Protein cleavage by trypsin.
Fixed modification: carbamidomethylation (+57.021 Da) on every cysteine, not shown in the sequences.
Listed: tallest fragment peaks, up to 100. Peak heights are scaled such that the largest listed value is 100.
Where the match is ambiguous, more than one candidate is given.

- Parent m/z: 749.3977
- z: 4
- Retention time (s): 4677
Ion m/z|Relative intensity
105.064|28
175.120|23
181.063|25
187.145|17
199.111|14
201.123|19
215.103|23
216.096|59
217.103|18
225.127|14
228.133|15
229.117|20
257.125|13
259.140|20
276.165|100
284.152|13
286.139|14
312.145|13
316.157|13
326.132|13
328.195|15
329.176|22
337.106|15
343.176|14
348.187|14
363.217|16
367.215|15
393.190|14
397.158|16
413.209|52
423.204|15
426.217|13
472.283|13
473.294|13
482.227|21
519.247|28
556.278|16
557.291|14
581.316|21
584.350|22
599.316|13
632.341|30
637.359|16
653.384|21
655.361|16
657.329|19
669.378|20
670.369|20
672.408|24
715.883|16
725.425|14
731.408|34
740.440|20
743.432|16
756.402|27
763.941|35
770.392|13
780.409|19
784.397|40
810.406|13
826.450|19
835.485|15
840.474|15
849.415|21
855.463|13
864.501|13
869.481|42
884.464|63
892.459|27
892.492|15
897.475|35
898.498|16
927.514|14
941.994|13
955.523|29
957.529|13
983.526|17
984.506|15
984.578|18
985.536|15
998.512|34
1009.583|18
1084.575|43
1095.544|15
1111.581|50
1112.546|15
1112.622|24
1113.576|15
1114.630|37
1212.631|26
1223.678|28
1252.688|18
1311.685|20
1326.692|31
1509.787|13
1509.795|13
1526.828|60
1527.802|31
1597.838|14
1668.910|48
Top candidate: SQLGDRLNVEVDAAPTVDLNRVLNETR
How sure: 99%
Other possibilities: none
Formula: C125H212N40O45
Order not shown by the fragments: S1-Q2, G4-R6, L7-N8, P15-D18, L19-R21, N24-E25
Interpreted peaks: 175.12: y1, 216.10: b2, 259.14: y2-17, 276.17: y2, 286.14: int LGD, 329.18: b3, 519.25: y4, 632.34: y5, 657.33: b6, 731.41: y6, 826.45: y15-17(2+), 869.48: y7-18, 884.46: b8, 892.46: y16(2+), 941.99: y17(2+), 955.52: a9, 983.53: b9, 984.51: y8-17, 1095.54: b10-17, 1114.63: y9, 1212.63: y10-17, 1311.69: y11-17, 1509.80: y13-17, 1526.83: y13, 1597.84: y14, 1668.91: y15